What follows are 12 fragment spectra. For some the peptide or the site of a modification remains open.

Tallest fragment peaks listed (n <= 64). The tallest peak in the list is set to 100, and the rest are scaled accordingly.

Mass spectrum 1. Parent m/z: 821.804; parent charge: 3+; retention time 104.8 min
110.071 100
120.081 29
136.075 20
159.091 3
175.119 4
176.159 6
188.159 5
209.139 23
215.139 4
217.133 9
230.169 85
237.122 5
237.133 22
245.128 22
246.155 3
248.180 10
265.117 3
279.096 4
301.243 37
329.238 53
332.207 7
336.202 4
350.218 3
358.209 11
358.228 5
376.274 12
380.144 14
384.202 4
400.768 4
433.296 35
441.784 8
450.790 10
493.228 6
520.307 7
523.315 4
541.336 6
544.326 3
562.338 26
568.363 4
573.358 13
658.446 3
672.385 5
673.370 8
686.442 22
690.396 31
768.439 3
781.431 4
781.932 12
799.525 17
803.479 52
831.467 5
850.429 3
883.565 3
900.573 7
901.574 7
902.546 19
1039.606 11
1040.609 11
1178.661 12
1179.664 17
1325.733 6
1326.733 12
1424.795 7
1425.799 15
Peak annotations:
  376.274 y1
  433.296 y2
  562.338 y3
  690.396 y4
  803.479 y5
  902.546 y6
  1039.606 y7
  520.307 y7(2+)
  329.238 b1
  573.358 b3
  686.442 b4
  799.525 b5
  900.573 b6
  1178.661 b8
  1325.733 b9
  1424.795 b10
  781.431 b11(2+)
  544.326 y3-18
  672.385 y4-18
  673.370 y4-17
  301.243 a1
  658.446 a4
  209.139 int(VH-28)
  215.139 int(LT)
  217.133 int(PF-28)
  237.122 int(TY-28)
  237.133 int(VH)
  245.128 int(PF)
  265.117 int(TY)
  279.096 int(YD)
  336.202 int(VHV)
  350.218 int(HVI)
  358.209 int(PFI)
  380.144 int(TYD)
  384.202 int(FVH)
  493.228 int(LTYD)
  110.071 immonium H
  120.081 immonium F
  136.075 immonium Y
  230.169 cleaved tag
  901.574 b6 M+1
  1040.609 y7 M+1
  1179.664 b8 M+1
Peptide call: [TMT6plex]-VPFILTYDFVHVIQQ[Deamidated]GK[TMT6plex] (0.99)
Chemical formula: C113[13C]8H185N23[15N]2O29 | Calculated mass: 2462.3979 Da | Intensity explained: 86% | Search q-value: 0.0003

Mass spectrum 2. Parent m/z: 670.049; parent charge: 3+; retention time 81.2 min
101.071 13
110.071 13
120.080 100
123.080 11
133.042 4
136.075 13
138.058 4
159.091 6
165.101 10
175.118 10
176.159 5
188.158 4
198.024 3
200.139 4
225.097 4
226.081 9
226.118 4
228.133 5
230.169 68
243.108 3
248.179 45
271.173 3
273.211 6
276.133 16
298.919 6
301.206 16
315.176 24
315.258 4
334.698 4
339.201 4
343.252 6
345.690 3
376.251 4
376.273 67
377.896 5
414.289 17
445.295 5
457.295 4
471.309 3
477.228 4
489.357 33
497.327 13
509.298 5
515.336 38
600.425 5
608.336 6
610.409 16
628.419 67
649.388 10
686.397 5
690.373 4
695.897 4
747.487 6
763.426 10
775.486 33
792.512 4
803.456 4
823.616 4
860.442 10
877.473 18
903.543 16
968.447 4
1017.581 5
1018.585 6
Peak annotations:
  376.273 y1
  489.357 y2
  649.388 y3
  763.426 y4
  877.473 y5
  301.206 b1
  414.289 b2
  515.336 b3
  628.419 b4
  775.486 b5
  903.543 b6
  1017.581 b7
  860.442 y5-17
  497.327 b3-18
  610.409 b4-18
  273.211 a1
  600.425 a4
  747.487 a5
  200.139 int(NI-28)
  228.133 int(NI)
  243.108 int(QN)
  276.133 int(FQ)
  101.071 immonium Q
  120.080 immonium F
  133.042 immonium C(cam)
  230.169 cleaved tag
  1018.585 b7 M+1
Peptide call: [TMT6plex]-ALTLFQNINNC[Carbamidomethyl]LK[TMT6plex] via the M+1 peak (0.99)
Chemical formula: C84[13C]8H153N21[15N]2O24S | Calculated mass: 2006.1389 Da | Intensity explained: 70% | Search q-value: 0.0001

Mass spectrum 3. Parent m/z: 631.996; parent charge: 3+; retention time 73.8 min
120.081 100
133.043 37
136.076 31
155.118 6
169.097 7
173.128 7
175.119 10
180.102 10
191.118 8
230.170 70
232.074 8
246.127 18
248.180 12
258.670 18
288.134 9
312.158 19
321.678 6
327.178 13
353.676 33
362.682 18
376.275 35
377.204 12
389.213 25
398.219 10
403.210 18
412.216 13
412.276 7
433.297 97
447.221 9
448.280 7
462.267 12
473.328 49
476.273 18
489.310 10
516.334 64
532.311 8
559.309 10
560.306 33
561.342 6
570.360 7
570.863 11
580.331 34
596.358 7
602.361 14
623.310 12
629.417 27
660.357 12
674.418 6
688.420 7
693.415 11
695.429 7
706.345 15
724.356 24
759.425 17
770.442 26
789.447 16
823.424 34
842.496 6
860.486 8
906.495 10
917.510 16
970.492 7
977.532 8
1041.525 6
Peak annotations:
  376.275 y1
  433.297 y2
  580.331 y3
  693.415 y4
  623.310 b3
  724.356 b4
  823.424 b5
  970.492 b6
  1041.525 b7
  516.334 y3-64
  629.417 y4-64
  789.447 y5-64
  860.486 y6-64
  706.345 b4-18
  120.081 immonium F
  133.043 immonium C(cam)
  230.170 cleaved tag
Peptide call: [TMT6plex]-M[Dioxidation]VMTVFAC[Carbamidomethyl]LM[Oxidation]GK[TMT6plex] (0.50) or [TMT6plex]-MVM[Dioxidation]TVFAC[Carbamidomethyl]LM[Oxidation]GK[TMT6plex] (0.40)
These differ only in where the modification sits.

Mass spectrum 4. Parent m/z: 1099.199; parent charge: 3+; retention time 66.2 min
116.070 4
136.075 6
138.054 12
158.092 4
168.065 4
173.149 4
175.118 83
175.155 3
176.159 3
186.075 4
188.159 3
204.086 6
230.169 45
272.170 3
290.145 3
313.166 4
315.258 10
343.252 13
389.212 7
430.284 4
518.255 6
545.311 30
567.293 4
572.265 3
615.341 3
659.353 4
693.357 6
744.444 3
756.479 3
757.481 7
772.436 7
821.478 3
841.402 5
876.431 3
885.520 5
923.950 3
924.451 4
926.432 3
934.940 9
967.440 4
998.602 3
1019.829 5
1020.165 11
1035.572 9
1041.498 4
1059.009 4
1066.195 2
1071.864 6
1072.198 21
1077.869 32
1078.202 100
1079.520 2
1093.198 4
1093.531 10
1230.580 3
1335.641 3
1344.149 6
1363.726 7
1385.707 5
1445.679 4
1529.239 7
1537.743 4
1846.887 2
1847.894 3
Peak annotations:
  175.118 y1
  290.145 y2
  389.212 y3
  518.255 y4
  343.252 b1
  430.284 b2
  545.311 b3
  659.353 b5
  772.436 b6
  885.520 b7
  998.602 b8
  1385.707 b11
  158.092 y1-17
  567.293 y7-18(2+)
  1846.887 y14-64
  1445.679 b22-17(2+)
  315.258 a1
  744.444 a6
  1077.869 parent-64(3+)
  1093.198 parent-18(3+)
  1093.531 parent-17(3+)
  136.075 immonium Y
  230.169 cleaved tag
  1078.202 parent-64(3+) M+1
  1847.894 y14-64 M+1
Peptide call: [TMT6plex]-LSDGGLLLSYDGSSYTTYM[Oxidation]K[TMT6plex]EEVDR + a sodium ion in place of a proton (+21.982 Da) (site open) (0.90)

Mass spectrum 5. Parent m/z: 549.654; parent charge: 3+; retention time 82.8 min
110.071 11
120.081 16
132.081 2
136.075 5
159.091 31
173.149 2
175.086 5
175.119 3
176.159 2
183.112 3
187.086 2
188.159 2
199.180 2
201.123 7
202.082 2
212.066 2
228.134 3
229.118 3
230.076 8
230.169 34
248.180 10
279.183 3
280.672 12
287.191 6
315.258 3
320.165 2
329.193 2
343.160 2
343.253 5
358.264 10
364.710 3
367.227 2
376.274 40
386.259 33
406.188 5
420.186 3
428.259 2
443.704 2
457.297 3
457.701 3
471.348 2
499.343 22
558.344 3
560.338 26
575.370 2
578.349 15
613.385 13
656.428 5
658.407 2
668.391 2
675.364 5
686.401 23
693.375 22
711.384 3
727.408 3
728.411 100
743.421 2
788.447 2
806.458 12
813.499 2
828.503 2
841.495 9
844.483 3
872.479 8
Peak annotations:
  376.274 y1
  578.349 y2
  693.375 y3
  806.458 y4
  287.191 b1
  386.259 b2
  499.343 b3
  613.385 b4
  728.411 b5
  841.495 b6
  560.338 y2-18
  675.364 y3-18
  788.447 y4-18
  711.384 b5-17
  358.264 a2
  471.348 a3
  813.499 a6
  201.123 int(DI-28)
  202.082 int(ND-28)
  228.134 int(IN)
  229.118 int(DI)
  230.076 int(ND)
  343.160 int(IND)
  159.091 immonium W
  230.169 cleaved tag
Peptide call: [TMT6plex]-GVINDILDW[Oxidation]K[TMT6plex] (0.90)
Chemical formula: C70[13C]8H125N15[15N]2O21 | Calculated mass: 1645.9445 Da | Intensity explained: 71% | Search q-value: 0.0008

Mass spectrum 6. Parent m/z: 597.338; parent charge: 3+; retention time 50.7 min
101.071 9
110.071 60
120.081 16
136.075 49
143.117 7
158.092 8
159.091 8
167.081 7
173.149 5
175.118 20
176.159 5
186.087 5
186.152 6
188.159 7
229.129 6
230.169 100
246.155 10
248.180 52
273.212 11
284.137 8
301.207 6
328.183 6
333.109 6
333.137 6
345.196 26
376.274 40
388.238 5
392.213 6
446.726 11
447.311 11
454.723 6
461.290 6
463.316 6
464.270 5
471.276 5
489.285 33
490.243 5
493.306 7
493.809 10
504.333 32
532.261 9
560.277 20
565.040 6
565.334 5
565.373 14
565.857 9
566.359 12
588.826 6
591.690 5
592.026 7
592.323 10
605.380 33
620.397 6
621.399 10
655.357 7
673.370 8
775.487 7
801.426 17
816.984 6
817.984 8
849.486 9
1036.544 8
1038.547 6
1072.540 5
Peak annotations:
  376.274 y1
  447.311 y2
  504.333 y3
  605.380 y4
  775.487 y6
  301.207 b1
  388.238 b2
  489.285 b3
  673.370 b5
  801.426 b6
  1072.540 b9
  471.276 b3-18
  655.357 b5-18
  273.212 a1
  461.290 a3
  101.071 immonium Q
  230.169 cleaved tag
Peptide call: [TMT6plex]-ASTPSQVN[Deamidated]GITGAK[TMT6plex] (0.98)
Chemical formula: C71[13C]8H134N18[15N]2O26 | Calculated mass: 1788.9987 Da | Intensity explained: 39% | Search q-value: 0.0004

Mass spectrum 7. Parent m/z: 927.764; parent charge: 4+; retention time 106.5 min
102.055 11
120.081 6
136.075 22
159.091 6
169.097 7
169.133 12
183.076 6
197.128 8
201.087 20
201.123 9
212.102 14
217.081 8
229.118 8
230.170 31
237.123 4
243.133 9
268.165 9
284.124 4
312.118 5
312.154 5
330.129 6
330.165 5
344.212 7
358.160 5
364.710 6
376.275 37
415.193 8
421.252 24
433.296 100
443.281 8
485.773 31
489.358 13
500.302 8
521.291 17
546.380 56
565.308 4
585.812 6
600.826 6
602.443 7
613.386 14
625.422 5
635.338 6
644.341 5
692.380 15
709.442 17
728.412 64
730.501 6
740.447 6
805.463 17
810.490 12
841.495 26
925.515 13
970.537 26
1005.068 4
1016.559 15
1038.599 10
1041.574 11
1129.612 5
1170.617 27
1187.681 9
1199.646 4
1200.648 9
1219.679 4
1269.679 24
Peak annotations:
  376.275 y1
  433.296 y2
  546.380 y3
  709.442 y4
  810.490 y5
  925.515 y6
  1038.599 y7
  1219.679 y18(2+)
  344.212 b1
  443.281 b2
  500.302 b3
  613.386 b4
  728.412 b5
  841.495 b6
  970.537 b7
  1041.574 b8
  1170.617 b9
  1269.679 b10
  1005.068 b15(2+)
  1199.646 b18(2+)
  1187.681 y18-64(2+)
  169.097 int(PA)
  169.133 int(VP-28)
  183.076 int(EA-18)
  197.128 int(VP)
  201.087 int(EA)
  201.123 int(SI)
  217.081 int(DT)
  229.118 int(LD)
  243.133 int(IE)
  268.165 int(VPA)
  312.118 int(EAE-18)
  312.154 int(LDT-18)
  330.129 int(EAE)
  330.165 int(LDT)
  358.160 int(DIE)
  625.422 int(PAVK[TMT6plex])
  740.447 int(PAVK[TMT6plex]D)
  102.055 immonium E
  136.075 immonium Y
  230.170 cleaved tag
Peptide call: [TMT6plex]-NVGLDIEAEVPAVK[TMT6plex]DM[Oxidation]LEASILDTYLGK[TMT6plex] via the M+1 peak (0.98)
Chemical formula: C157[13C]12H279N34[15N]3O52S | Calculated mass: 3706.0359 Da | Intensity explained: 74% | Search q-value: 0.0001

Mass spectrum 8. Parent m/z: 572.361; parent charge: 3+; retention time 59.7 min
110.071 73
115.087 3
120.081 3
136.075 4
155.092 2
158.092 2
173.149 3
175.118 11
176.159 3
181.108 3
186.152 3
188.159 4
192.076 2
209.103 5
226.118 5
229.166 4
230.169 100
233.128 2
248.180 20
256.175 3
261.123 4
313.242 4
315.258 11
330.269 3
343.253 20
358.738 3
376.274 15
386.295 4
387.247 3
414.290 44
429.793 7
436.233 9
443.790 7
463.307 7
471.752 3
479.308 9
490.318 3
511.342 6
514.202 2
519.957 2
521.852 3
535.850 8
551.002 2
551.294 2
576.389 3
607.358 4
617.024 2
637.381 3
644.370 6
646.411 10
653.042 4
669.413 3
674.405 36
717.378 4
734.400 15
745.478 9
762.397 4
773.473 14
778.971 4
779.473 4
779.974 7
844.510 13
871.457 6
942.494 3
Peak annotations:
  175.118 y1
  644.370 y6
  358.738 b2(2+)
  387.247 b3(2+)
  443.790 b4(2+)
  479.308 b5(2+)
  535.850 b6(2+)
  158.092 y1-17
  669.413 b9-18(2+)
  230.169 cleaved tag
Peptide call: [TMT6plex]-K[TMT6plex]EGLALPSTLAR via the M+1 peak (0.55)

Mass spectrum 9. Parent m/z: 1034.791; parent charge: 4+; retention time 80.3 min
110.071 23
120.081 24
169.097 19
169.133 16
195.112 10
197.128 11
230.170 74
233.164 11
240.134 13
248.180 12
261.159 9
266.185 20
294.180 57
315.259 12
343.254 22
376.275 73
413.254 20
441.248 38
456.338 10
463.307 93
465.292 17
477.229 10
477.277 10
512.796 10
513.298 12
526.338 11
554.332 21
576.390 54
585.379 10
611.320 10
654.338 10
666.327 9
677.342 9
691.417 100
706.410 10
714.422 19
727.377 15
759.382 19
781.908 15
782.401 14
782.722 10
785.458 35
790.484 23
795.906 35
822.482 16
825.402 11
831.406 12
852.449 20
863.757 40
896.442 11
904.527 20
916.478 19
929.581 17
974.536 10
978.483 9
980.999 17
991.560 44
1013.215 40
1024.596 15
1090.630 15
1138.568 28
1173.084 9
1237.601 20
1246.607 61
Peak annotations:
  376.275 y1
  463.307 y2
  576.390 y3
  691.417 y4
  790.484 y5
  904.527 y6
  991.560 y7
  1090.630 y8
  822.482 y13(2+)
  929.581 b4
  465.292 b4(2+)
  727.377 b8(2+)
  795.906 b9(2+)
  852.449 b10(2+)
  916.478 b11(2+)
  611.320 b11(3+)
  980.999 b12(2+)
  654.338 b12(3+)
  1138.568 b15(2+)
  759.382 b15(3+)
  1246.607 b17(2+)
  831.406 b17(3+)
  863.757 b18(3+)
  974.536 y7-17
  1173.084 b16-18(2+)
  1237.601 b17-18(2+)
  169.133 int(PV-28)
  195.112 int(PP)
  197.128 int(PV)
  233.164 int(FL-28)
  261.159 int(FL)
  294.180 int(PPV)
  441.248 int(PPVF)
  554.332 int(PPVFL)
  110.071 immonium H
  120.081 immonium F
  230.170 cleaved tag
Peptide call: [TMT6plex]-NIK[TMT6plex]DYC[Carbamidomethyl]SNHLQESLDSEPPVFLVSNVDISK[TMT6plex] via the M+1 peak (0.98)
Chemical formula: C174[13C]12H295N42[15N]3O58S | Calculated mass: 4134.1552 Da | Intensity explained: 73% | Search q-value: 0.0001

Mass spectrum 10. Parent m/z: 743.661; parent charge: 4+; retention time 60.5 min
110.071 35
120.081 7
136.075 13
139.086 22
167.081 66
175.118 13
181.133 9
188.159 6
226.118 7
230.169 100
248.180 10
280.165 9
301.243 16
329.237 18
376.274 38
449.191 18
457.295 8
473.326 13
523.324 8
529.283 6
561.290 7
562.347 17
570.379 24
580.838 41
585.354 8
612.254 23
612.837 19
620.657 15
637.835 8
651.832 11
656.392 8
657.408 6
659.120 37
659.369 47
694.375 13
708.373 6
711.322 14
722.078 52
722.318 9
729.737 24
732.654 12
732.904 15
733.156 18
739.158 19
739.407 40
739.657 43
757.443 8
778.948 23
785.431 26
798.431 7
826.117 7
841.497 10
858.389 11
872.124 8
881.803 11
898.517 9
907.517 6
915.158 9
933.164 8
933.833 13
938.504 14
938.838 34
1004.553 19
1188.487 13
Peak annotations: no assignments
Peptide call: no peptide assigned

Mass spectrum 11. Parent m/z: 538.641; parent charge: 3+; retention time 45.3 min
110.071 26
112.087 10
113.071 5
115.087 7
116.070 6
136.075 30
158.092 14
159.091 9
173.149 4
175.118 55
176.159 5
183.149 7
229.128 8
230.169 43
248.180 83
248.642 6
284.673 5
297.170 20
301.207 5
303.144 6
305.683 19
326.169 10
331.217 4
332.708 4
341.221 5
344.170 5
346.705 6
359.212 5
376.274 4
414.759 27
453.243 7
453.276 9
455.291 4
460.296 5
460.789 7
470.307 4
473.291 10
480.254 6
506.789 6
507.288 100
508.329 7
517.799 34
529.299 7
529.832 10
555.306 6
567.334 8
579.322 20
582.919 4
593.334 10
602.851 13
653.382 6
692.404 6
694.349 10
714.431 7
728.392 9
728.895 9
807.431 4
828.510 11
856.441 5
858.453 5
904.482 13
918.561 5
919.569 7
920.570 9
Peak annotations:
  175.118 y1
  480.254 y4
  579.322 y5
  694.349 y6
  807.431 y7
  904.482 y8
  305.683 b3(2+)
  919.569 b6
  517.799 b7(2+)
  567.334 b8(2+)
  602.851 b9(2+)
  158.092 y1-17
  229.128 y2-17
  593.334 b3-17
  297.170 b3-17(2+)
  692.404 b4-17
  346.705 b4-17(2+)
  326.169 int(PLD)
  110.071 immonium H
  112.087 immonium R-17
  136.075 immonium Y
  230.169 cleaved tag
  920.570 b6 M+1
Peptide call: [TMT6plex]-SHRVPLDVAYAR via the M+1 peak (0.99)
Chemical formula: C69[13C]4H118N21[15N]O19 | Calculated mass: 1611.9048 Da | Intensity explained: 46% | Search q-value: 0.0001

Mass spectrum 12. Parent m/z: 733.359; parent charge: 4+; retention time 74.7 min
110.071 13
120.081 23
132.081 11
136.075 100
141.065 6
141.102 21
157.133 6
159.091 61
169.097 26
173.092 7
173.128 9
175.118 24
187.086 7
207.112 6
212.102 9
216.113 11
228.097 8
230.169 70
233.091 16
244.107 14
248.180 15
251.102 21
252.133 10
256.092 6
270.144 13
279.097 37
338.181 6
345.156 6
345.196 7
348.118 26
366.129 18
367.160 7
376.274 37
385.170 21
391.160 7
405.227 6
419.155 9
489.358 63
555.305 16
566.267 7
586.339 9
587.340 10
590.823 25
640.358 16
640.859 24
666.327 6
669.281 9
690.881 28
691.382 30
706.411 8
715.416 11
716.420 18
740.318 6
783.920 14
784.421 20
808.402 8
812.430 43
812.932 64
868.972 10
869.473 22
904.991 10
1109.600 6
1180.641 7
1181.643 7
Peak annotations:
  175.118 y1
  338.181 y2
  566.267 y4
  1109.600 y6
  555.305 y6(2+)
  1180.641 y7
  590.823 y7(2+)
  640.358 y8(2+)
  690.881 y9(2+)
  783.920 y10(2+)
  812.430 y11(2+)
  868.972 y12(2+)
  279.097 b2
  366.129 b3
  348.118 b3-18
  419.155 b4-18
  251.102 a2
  252.133 int(PAT-18)
  270.144 int(PAT)
  345.156 int(GWT)
  385.170 int(PATD)
  136.075 immonium Y
  159.091 immonium W
  230.169 cleaved tag
  640.859 y8(2+) M+1
  691.382 y9(2+) M+1
  784.421 y10(2+) M+1
  812.932 y11(2+) M+1
  1181.643 y7 M+1
Peptide call: YDSAPATDGSGTALGWTVAWK[TMT6plex]NNYR (0.99)
Chemical formula: C128[13C]4H193N34[15N]O41 | Calculated mass: 2929.4198 Da | Intensity explained: 62% | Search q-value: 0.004

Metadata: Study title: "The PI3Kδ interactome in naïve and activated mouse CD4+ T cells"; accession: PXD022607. The origin of the sample is Mus musculus. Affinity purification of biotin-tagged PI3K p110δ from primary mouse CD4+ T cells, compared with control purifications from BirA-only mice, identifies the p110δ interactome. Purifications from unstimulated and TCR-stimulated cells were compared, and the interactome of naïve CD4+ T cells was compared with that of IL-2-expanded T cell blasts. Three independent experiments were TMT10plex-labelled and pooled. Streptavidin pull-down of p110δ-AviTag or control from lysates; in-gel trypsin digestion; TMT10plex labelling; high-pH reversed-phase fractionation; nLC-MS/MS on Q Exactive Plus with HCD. Conditions of this sample: material: CD4+ T cell blasts; extract: streptavidin affinity purification; mixed: p110δ-AviTag vs control pull-down, unstimulated vs TCR-stimulated. Protein cleavage by trypsin. Setup: Q Exactive Plus, HCD.